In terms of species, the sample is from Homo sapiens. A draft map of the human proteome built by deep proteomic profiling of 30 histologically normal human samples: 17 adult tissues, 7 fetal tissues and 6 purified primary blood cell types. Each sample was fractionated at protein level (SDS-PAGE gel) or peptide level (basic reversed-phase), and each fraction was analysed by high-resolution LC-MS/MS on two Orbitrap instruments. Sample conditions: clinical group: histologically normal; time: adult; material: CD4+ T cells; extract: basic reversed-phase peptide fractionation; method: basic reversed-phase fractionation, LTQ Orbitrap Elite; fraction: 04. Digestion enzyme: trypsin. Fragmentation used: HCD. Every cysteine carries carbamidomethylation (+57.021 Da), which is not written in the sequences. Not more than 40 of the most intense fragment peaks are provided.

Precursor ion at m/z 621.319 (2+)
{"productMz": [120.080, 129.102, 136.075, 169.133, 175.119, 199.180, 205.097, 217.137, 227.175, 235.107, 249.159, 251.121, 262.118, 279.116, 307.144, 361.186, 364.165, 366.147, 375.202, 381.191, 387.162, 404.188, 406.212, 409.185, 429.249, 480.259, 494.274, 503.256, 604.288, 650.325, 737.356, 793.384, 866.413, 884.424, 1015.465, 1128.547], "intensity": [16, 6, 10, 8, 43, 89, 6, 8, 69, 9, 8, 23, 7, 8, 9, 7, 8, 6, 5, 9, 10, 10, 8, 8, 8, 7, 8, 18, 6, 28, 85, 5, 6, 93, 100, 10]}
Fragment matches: 120.080 (immonium F), 175.119 (y_1), 199.180 (a_2), 227.175 (b_2), 235.107 (internal-FS), 251.121 (internal-MF-CO), 279.116 (internal-MF), 361.186 (internal-FVN), 366.147 (internal-MFS), 387.162 (y_3-NH3), 404.188 (y_3), 503.256 (y_4), 650.325 (y_5), 737.356 (y_6), 866.413 (y_7-H2O), 884.424 (y_7), 1015.465 (y_8), 1128.547 (y_9)
Proposed sequence: LLMFSFVNDR
Probability correct: 99%
Modified residues: none
Molecular formula: C57H88N14O15S
Intensity explained: 82%
Bonds covered: 8 of 9
From protein: Probable ribonuclease ZC3H12D (ZC3H12D, A2A288)
Organism: Homo sapiens
Order not fixed by the main ion series: N8-D9